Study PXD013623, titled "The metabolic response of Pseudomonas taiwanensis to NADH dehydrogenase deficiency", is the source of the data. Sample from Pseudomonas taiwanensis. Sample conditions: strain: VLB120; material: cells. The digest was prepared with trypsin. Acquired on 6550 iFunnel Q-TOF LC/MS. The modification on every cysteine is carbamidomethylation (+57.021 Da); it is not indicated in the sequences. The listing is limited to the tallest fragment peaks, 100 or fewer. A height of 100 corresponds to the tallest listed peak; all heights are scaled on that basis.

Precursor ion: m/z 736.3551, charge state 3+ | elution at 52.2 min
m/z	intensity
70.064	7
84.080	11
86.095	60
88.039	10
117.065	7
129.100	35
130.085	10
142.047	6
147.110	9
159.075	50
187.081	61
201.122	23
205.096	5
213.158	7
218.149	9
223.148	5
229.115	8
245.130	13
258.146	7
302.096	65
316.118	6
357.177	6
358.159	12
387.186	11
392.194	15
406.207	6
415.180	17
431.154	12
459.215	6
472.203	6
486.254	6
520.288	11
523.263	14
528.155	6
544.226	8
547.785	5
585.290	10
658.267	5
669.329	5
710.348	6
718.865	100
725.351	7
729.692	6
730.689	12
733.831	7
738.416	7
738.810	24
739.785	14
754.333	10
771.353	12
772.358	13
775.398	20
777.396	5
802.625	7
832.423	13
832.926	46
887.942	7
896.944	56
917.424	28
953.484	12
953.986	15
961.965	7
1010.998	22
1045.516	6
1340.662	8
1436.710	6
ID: DADLENLPFFKPEEGSAEAK (confident)
Elemental formula: C98H147N23O35; Monoisotopic mass: 2206.0430 Da; Matched intensity: 67%; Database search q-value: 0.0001; Protein match: Pyruvate dehydrogenase E1 component (aceE, A0A7L9GIR8); Residues: 423-442; Species: Pseudomonas taiwanensis; Observed mass: 2206.043 Da
Fragment ions:
  147.110 y(1)
  218.149 y(2)
  917.424 y(9)
  459.215 y(9) 2+
  1045.516 y(10)
  523.263 y(10) 2+
  1436.710 y(13)
  718.865 y(13) 2+
  775.398 y(14) 2+
  832.423 y(15) 2+
  896.944 y(16) 2+
  953.484 y(17) 2+
  1010.998 y(18) 2+
  302.096 b(3)
  415.180 b(4)
  544.226 b(5)
  658.267 b(6)
  771.353 b(7)
  130.085 y(1)-NH3
  201.122 y(2)-NH3
  710.348 y(13)-NH3 2+
  887.942 y(16)-H2O 2+
  754.333 b(7)-NH3
  88.039 a(1)
  159.075 a(2)
  387.186 a(4)
  730.689 parent-NH3 3+
  245.130 int. PF
  357.177 int. LEN
  358.159 int. DLE
  392.194 int. PFF
  472.203 int. DLEN
  520.288 int. PFFK
  70.064 imm. P
  84.080 imm. K-NH3
  86.095 imm. L/I
  953.986 y(17) 2+ isotope